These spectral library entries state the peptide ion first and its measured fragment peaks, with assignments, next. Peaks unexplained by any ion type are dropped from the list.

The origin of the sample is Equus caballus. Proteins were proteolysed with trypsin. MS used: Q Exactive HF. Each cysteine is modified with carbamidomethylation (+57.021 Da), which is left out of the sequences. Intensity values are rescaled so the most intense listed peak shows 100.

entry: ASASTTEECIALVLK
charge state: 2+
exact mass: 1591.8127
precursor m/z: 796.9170
            m/z    Intensität %       Zuordnung
===============================================
       130.0867              57         y_1-NH3
       131.0819              50             a_2
       133.0433              44     imm(C(cam))
       141.0663              18         b_2-H2O
       147.1136              85             y_1
       159.0770              87             b_2
       185.0930              24 internal TT-H2O
       185.1289              19     internal IA
       185.1656              20  internal LV-CO
       189.0871              14     internal ST
       203.1029              22     internal TT
       212.1034             100         b_3-H2O
       213.1607              19     internal LV
       231.0989              14     internal TE
       260.1981              99             y_2
       345.1604              19    internal CIA
       359.2670              50             y_3
       458.2459              17   internal CIAL
       472.3530              20             y_4
       474.2012              17   internal ECIA
       543.3881              58             y_5
       816.4988              23             y_7
       945.5466              53             y_8
      1074.5840              30             y_9
      1175.6318              61            y_10
Match confidence: confident, 99%